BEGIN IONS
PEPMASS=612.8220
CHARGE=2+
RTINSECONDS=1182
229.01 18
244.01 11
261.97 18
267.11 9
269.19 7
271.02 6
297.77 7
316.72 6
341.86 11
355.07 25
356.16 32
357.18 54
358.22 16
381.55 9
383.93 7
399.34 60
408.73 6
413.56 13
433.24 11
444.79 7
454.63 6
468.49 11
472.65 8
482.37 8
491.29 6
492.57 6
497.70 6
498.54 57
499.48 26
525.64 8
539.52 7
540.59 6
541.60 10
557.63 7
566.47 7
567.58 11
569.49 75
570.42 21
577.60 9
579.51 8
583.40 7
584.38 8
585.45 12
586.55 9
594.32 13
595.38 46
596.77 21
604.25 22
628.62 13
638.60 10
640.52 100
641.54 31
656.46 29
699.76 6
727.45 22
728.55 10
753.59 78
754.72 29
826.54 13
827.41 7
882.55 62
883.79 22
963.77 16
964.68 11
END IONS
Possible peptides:
#1 GGEVELAAVHSR - firm
PTMs: none
Molecular formula: C51H85N17O18
Theoretical neutral mass: 1223.6258 Da
Precursor error: +2.9 ppm
Explained intensity: 49%
Backbone bonds with an ion: 6 of 11
Taxon: Streptomyces lividans
Precursor neutral mass: 1223.629 Da
Cleavage: one end was not made by the enzyme
Peak annotations: [(399.34, "y3"), (498.54, "y4"), (569.49, "y5"), (570.42, "y5 iso1"), (585.45, "b6"), (640.52, "y6"), (641.54, "y6 iso1"), (656.46, "b7"), (727.45, "b8"), (728.55, "b8 iso1"), (753.59, "y7"), (754.72, "y7 iso1"), (826.54, "b9"), (827.41, "b9 iso1"), (882.55, "y8")]

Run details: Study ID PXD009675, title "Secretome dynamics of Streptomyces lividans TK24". Species: Streptomyces lividans TK24. Conditions of this sample: strain: TK24; material: culture supernatant (secretome); medium: minimal medium; time: late-log exponential phase; method: in-solution digestion. The protease here was trypsin. The data were collected using CID fragmentation. Expect fragment mass errors of up to 0.5 m/z.